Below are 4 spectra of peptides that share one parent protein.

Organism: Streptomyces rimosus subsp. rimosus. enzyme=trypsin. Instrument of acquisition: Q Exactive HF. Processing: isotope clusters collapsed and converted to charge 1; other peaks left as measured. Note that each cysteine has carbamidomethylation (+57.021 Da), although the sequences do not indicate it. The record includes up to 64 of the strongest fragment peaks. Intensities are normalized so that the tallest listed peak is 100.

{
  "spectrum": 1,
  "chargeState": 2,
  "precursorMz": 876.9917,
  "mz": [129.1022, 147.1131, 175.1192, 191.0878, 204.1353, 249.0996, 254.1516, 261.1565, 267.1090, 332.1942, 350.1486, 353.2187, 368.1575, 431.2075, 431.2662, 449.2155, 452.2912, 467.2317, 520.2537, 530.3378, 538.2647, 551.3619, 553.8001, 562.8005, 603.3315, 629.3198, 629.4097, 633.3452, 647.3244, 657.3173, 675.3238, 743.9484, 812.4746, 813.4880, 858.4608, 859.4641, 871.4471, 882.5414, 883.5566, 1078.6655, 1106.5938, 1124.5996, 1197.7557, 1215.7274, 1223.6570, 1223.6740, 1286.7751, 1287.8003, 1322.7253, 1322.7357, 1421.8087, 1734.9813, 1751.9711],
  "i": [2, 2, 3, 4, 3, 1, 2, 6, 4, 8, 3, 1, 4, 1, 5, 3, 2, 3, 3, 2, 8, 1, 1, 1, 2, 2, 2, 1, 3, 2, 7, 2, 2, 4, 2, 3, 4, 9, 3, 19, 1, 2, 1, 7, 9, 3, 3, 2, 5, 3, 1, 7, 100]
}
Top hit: EHTVAHPVPGVVVVAGGK
ID confidence: secure
Fragment assignments: y1 at 147.1131, y2 at 204.1353, y3 at 261.1565, y4 at 332.1942, y5 at 431.2662, y6 at 530.3378, y7 at 629.4097, y10 at 882.5414, y12 at 1078.6655, y13 at 1215.7274, y14 at 1286.7751, y16++ at 743.9484, y17++ at 812.4746, b2 at 267.1090, b3 at 368.1575, b4 at 467.2317, b5 at 538.2647, b6 at 675.3238, b8 at 871.4471, b11 at 1124.5996, b11++ at 562.8005, b12 at 1223.6570, b13 at 1322.7253, b14 at 1421.8087, y1-H2O at 129.1022, b2-H2O at 249.0996, b3-H2O at 350.1486, b4-H2O at 449.2155, b5-H2O at 520.2537, b6-H2O at 657.3173, b11-H2O at 1106.5938, b11-H2O++ at 553.8001, b12-H2O++ at 603.3315, int VPG at 254.1516, int VPGV at 353.2187, int PGVVV at 452.2912, int PGVVVV at 551.3619

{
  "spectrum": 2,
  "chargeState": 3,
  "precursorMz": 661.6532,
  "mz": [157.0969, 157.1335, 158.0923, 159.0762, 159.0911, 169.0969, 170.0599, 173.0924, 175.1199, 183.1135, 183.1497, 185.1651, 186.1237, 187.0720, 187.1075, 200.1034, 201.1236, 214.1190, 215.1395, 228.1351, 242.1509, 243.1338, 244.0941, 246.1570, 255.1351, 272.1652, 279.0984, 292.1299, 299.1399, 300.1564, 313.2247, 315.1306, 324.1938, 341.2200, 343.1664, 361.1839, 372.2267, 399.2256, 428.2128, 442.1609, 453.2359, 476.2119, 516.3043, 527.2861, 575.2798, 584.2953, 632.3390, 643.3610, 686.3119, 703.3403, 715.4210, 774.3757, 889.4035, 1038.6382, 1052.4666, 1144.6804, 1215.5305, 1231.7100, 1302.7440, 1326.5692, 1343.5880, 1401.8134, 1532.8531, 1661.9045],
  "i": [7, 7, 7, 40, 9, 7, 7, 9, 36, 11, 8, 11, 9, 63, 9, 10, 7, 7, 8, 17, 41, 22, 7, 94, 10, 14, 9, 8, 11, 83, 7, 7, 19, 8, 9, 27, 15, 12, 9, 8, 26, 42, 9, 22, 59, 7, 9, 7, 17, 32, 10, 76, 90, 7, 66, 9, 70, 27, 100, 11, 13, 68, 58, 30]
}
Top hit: DALVGALQYYDAQVDDAR
ID confidence: secure
Fragment assignments: y1 at 175.1199, y2 at 246.1570, y3 at 361.1839, y4 at 476.2119, y5 at 575.2798, y6 at 703.3403, y7 at 774.3757, y8 at 889.4035, y9 at 1052.4666, y10 at 1215.5305, y11 at 1343.5880, b2 at 187.0720, b3 at 300.1564, b4 at 399.2256, b6 at 527.2861, y1-NH3 at 158.0923, y6-NH3 at 686.3119, y11-NH3 at 1326.5692, a2 at 159.0762, int VG at 157.0969, int AQ at 200.1034, int QV at 228.1351, int LQ at 242.1509, int YD at 279.0984, int QY at 292.1299, int DAQ at 315.1306, int ALVG at 341.2200, int YYD at 442.1609

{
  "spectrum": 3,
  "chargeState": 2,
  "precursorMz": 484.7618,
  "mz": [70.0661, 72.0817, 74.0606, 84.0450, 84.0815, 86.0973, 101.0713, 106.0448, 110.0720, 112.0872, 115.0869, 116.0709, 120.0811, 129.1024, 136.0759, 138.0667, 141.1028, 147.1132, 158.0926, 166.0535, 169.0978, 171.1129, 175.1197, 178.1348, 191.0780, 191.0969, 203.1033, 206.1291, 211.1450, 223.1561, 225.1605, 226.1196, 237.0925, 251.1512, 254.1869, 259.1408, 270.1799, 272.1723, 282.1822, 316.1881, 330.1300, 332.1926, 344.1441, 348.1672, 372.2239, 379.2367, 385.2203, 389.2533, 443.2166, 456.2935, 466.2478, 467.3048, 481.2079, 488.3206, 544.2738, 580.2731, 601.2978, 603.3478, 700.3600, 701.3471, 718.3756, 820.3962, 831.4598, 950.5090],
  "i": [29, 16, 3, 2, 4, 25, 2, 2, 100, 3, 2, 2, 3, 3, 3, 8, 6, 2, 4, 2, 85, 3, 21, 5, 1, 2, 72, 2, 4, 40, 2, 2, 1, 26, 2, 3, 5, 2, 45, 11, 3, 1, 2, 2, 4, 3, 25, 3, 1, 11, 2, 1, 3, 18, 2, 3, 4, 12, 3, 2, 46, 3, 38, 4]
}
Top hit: HLDDVLTR
ID confidence: secure
Fragment assignments: y1 at 175.1197, y3 at 389.2533, y4 at 488.3206, y5 at 603.3478, y6 at 718.3756, y7 at 831.4598, b2 at 251.1512, b4 at 481.2079, b5 at 580.2731, y1-NH3 at 158.0926, y2-NH3 at 259.1408, y3-NH3 at 372.2239, y6-H2O at 700.3600, y6-NH3 at 701.3471, b3-H2O at 348.1672, a2 at 223.1561, int DDV at 330.1300, int LDD at 344.1441, int LDDV at 443.2166, imm V at 72.0817, imm T at 74.0606, imm L/I at 86.0973, imm H at 110.0720, imm R-NH3 at 112.0872

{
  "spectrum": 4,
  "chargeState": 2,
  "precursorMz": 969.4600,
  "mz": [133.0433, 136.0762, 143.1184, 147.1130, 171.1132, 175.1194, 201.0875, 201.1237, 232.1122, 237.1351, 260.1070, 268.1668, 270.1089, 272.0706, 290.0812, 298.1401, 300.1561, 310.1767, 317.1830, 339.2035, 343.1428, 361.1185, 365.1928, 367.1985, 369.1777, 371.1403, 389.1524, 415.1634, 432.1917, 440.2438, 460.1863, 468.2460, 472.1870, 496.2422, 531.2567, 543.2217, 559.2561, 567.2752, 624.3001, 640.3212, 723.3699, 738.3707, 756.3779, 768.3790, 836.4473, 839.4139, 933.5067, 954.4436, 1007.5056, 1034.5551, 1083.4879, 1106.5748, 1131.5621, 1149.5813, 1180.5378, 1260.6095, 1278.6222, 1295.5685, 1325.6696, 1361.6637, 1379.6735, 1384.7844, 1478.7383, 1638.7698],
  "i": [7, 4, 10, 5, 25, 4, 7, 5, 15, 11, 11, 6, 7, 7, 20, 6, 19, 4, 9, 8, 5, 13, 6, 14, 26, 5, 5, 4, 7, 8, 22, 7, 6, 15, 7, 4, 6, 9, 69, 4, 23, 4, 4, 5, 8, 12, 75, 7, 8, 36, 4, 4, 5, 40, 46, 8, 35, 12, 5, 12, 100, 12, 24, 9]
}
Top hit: VAECVTEDTPLVGAEGYK
ID confidence: secure
Fragment assignments: y1 at 147.1130, y2 at 310.1767, y3 at 367.1985, y4 at 496.2422, y5 at 567.2752, y6 at 624.3001, y7 at 723.3699, y8 at 836.4473, y9 at 933.5067, y10 at 1034.5551, y11 at 1149.5813, y12 at 1278.6222, y13 at 1379.6735, y14 at 1478.7383, y15 at 1638.7698, b2 at 171.1132, b3 at 300.1561, b4 at 460.1863, b5 at 559.2561, y11-H2O at 1131.5621, y12-H2O at 1260.6095, y13-H2O at 1361.6637, a2 at 143.1184, a4 at 432.1917, a5 at 531.2567, int AE at 201.0875, int VT at 201.1237, int CV-CO at 232.1122, int CV at 260.1070, int EC-H2O at 272.0706, int EC at 290.0812, int AEC at 361.1185, int ECV-H2O at 371.1403, int ECV at 389.1524, imm C(cam) at 133.0433, imm Y at 136.0762

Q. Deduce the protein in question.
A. Glycerol-3-phosphate dehydrogenase (glpD1, A0ABY3Z5Z3).

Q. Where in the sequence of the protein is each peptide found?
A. DALVGALQYYDAQVDDAR (162-179), EHTVAHPVPGVVVVAGGK (361-378), VAECVTEDTPLVGAEGYK (401-418), HLDDVLTR (488-495).

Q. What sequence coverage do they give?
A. 62 of 568 residues (11%).